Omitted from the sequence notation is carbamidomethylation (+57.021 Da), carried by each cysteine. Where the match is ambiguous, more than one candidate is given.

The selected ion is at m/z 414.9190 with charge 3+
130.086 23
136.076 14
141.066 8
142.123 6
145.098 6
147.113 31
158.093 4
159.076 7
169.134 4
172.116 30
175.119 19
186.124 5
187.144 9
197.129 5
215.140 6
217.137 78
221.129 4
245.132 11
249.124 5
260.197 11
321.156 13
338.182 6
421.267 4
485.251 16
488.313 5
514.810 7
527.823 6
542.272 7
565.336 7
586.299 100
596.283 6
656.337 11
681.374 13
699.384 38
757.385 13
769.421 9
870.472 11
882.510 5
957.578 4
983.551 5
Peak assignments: 130.086 y1-NH3; 147.113 y1; 187.144 y3 2+; 197.129 b2-H2O; 215.140 b2; 260.197 y2; 488.313 y4; 514.810 y9 2+; 565.336 y10 2+; 870.472 b8; 957.578 y8; 983.551 b9
Peptide candidates:
#1 LTAALREDLLK	0.99
Formula: C55H99N15O17
Precursor error: +0.7 ppm
Share of listed intensity explained: 22%
Backbone bonds with an ion: 7 of 10
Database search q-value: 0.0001

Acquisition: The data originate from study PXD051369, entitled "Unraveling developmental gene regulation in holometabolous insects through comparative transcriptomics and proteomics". Species of origin: Bombyx mori. Sample details: material: whole animal; time: egg, freshly laid (white); stage: egg. Peptides were generated by digestion with trypsin. MS2 spectra: HCD, acquired on Orbitrap Exploris 480.